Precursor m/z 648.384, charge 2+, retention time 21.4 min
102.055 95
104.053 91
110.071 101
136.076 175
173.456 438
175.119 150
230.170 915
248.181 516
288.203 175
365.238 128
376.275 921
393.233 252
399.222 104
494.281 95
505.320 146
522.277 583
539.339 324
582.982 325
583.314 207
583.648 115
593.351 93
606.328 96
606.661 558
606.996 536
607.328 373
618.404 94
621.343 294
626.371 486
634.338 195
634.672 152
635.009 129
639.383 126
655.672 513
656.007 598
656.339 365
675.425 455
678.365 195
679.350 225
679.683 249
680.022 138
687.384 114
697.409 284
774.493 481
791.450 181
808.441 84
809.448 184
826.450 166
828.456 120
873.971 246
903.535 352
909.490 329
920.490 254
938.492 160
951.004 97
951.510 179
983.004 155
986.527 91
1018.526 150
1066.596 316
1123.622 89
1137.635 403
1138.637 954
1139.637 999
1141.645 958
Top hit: [TMT6plex]-YEVGLEK[TMT6plex]
ID confidence: 99%
Alternatives: n/a
PTMs: a TMT 6/10/11-plex tag on the N-terminus and a TMT 6/10/11-plex tag on K7
Calculated monoisotopic mass: 1294.7538 Da
Share of listed intensity explained: 31%
Backbone bonds with an ion: 6 of 6
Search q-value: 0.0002
Species: Homo sapiens
Measured neutral mass: 1294.753 Da
Order not fixed by the main ion series: none
Interpreted peaks:
mz,ion
376.275,y1
505.320,y2
618.404,y3
675.425,y4
774.493,y5
903.535,y6
393.233,b1
522.277,b2
621.343,b3
678.365,b4
791.450,b5
920.490,b6
365.238,a1
494.281,a2
593.351,a3
639.383,parent-H2O^2
399.222,int EVGL
102.055,immonium E
136.076,immonium Y
230.170,intact tag

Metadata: Source species: Homo sapiens. Recorded for this sample: material: sperm from semen; clinical group: normal. The protease here was trypsin. MS2 spectra: HCD, acquired on Orbitrap Fusion.